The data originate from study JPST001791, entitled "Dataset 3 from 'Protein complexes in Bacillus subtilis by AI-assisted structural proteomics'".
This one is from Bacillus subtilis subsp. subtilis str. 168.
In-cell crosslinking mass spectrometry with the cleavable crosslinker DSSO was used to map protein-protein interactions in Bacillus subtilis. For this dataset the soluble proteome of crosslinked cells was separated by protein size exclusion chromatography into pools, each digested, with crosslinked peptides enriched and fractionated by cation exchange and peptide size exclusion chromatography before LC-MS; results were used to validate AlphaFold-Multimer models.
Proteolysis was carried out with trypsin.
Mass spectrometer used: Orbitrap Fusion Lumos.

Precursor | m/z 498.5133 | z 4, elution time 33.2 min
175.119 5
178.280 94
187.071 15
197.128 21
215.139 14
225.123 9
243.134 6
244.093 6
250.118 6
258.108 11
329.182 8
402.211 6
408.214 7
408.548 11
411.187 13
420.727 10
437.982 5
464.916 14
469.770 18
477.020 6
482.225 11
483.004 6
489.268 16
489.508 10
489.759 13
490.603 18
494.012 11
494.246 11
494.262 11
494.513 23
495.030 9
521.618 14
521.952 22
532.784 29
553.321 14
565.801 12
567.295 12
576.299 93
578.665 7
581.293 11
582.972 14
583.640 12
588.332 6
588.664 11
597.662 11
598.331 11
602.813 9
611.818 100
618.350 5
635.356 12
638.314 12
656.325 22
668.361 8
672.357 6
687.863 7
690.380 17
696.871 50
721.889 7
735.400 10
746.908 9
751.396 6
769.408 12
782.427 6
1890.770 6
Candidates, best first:
1. EIGEAVGLASSSTVHGHLAR	99%
Mods: none | Chemical formula: C84H139N27O29 | Precursor mass error: +0.4 ppm | Intensity explained: 64% | Bond coverage: 11 of 19 | Measured neutral mass: 1990.024 Da | Stretches of unproven order: E1-I2, G3-E4, A5-V6, S12-V14, G16-A19
Explained peaks: 175.119 [y1+], 187.071 [internal GE], 215.139 [a2+], 225.123 [b2-H2O+], 243.134 [b2+], 258.108 [internal GEA], 329.182 [internal GLAS], 408.214 [y12+++], 408.548 [y12+++ isotope], 411.187 [b4-H2O+], 437.982 [y18++++], 464.916 [y14+++], 482.225 [b5-H2O+], 489.268 [y9++], 494.012 [p-H2O++++], 494.262 [p-H2O++++ isotope], 494.513 [p-H2O++++ 2nd isotope], 521.618 [y16+++], 521.952 [y16+++ isotope], 532.784 [y10++], 553.321 [y5+], 567.295 [y11-H2O++], 576.299 [y11++], 581.293 [b6-H2O+], 583.640 [y18+++], 602.813 [y12-H2O++], 611.818 [y12++], 638.314 [b7-H2O+], 656.325 [b7+], 668.361 [y13++], 687.863 [y14-H2O++], 690.380 [y6+], 696.871 [y14++], 751.396 [b8-H2O+], 769.408 [b8+]